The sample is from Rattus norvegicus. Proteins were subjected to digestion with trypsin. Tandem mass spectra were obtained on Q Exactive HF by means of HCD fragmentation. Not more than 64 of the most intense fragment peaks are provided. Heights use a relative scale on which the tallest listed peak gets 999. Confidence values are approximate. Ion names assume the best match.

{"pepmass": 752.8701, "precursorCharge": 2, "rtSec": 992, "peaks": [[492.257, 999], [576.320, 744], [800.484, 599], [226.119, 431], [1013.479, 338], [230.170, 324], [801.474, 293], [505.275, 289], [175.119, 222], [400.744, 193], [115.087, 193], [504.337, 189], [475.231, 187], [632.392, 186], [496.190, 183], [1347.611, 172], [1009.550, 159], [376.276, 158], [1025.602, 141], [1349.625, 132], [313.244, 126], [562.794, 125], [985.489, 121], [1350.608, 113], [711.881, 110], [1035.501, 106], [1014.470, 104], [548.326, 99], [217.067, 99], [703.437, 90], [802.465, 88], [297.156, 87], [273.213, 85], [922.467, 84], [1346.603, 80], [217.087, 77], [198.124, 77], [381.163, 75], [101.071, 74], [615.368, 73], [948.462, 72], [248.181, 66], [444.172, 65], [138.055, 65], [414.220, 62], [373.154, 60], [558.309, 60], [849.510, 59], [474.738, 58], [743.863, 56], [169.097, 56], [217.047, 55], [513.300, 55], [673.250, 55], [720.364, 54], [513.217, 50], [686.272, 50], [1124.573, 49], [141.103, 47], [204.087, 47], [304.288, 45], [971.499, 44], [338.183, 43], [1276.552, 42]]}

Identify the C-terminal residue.
Arginine (R)

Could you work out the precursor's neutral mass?
Taking the proton mass 1.00728 off the m/z and then multiplying by 2 gives 1503.726 Da.

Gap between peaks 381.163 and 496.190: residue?
A residue mass of 115.027, that of aspartate (D), matches the observed gap of 115.027.

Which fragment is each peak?
  175.119 y1 +R
  338.183 y2 +Y
  492.257 y4 +PG
  849.510 y5 +K(+229.16)
  1009.550 y6 +C(+57.02)
  505.275 y6^2
  1124.573 y7 +D
  562.794 y7^2
  381.163 b1 +(+229.16)-C(+47.98)
  496.190 b2 +D
  1013.479 b4 +C(+57.02)K(+229.16)
  475.231 y4-NH3
  985.489 a4
  743.863 prec-H2O^2
  230.170 tag ion

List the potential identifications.
(+229.16)-C(+47.98)DC(+57.02)K(+229.16)PGYR
Confidence in the match: 0.90
Could also be: none found

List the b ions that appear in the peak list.
b1, b2 and b4.

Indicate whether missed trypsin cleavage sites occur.
Missed cleavages: none.